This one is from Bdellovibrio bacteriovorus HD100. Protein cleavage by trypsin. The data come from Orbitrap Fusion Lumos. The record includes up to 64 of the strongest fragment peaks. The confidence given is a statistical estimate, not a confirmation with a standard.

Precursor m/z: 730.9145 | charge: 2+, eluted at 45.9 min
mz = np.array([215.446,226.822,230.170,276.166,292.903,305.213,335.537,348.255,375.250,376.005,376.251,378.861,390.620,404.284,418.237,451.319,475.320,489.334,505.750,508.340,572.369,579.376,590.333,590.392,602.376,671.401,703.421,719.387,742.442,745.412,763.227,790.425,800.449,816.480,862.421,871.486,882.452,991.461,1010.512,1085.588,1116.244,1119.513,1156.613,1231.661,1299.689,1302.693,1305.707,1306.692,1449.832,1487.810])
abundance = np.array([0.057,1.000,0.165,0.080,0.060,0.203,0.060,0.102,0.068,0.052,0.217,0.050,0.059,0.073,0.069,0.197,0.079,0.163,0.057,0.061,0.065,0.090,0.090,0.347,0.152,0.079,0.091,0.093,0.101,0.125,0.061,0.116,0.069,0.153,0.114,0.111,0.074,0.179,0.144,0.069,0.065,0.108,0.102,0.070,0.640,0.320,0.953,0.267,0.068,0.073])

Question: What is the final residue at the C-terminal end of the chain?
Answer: Lysine, written K.

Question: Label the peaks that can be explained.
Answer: 305.213 (cleaved tag) | 348.255 (a1) | 376.251 (b1) | 451.319 (y1) | 475.320 (b2) | 579.376 (y2) | 719.387 (b4) | 742.442 (y3) | 871.486 (y4) | 882.452 (b5) | 1010.512 (b6) | 1085.588 (y6)

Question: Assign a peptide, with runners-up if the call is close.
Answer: (+304.21)-AVDEYQK(+304.21) (prob. 99%)
Looks chimeric with: (+304.21)-ALTPEQQQEMGQQAATR (3+, m/z 731.04): 276.166 (y2) | 418.237 (y4) | 489.334 (b2) | 816.480 (b5) | 862.421 (y8) | 991.461 (y9)